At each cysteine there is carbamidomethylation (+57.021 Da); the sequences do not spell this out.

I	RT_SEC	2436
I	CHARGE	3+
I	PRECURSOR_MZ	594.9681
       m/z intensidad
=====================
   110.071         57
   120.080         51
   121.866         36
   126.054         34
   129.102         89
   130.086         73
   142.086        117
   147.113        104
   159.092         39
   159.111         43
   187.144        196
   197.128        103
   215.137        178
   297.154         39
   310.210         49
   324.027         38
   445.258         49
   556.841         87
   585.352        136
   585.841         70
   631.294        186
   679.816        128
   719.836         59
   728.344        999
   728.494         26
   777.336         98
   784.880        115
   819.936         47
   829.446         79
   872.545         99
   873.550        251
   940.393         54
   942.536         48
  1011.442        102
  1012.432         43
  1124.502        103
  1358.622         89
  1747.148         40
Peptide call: ITIPPHLAYGENGTGDK [99%]
Mods: none
Calculated monoisotopic mass: 1781.8948 Da
Mass error: -6.9 ppm
Intensity explained: 67%
Bond coverage: 9 of 16
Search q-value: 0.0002
Protein: Peptidyl-prolyl cis-trans isomerase FKBP10 (FKBP10, Q96AY3)
Protein's organism: Homo sapiens
Measured neutral mass: 1781.882 Da
Peak labels:
y1 +K 147.113
y8 777.336
y9 +Y 940.393
y10 +A 1011.442
y11 +L 1124.502
y12^2+ +H 631.294
y13 +P 1358.622
y13^2+ 679.816
y14^2+ +P 728.344
y15^2+ +I 784.880
b2 +IT 215.137
y1-H2O 129.102
y1-NH3 130.086
y14-NH3^2+ 719.836
b2-H2O 197.128
b3-H2O 310.210
a2 187.144
immonium H 110.071

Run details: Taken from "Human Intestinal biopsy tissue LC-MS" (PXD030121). Sample origin: Homo sapiens. Sample conditions: material: colon biopsy tissue; clinical group: severe ulcerative colitis; treatment: none (no infliximab history). Proteins were digested with trypsin. Fragmentation: HCD; instrument: Orbitrap Exploris 480.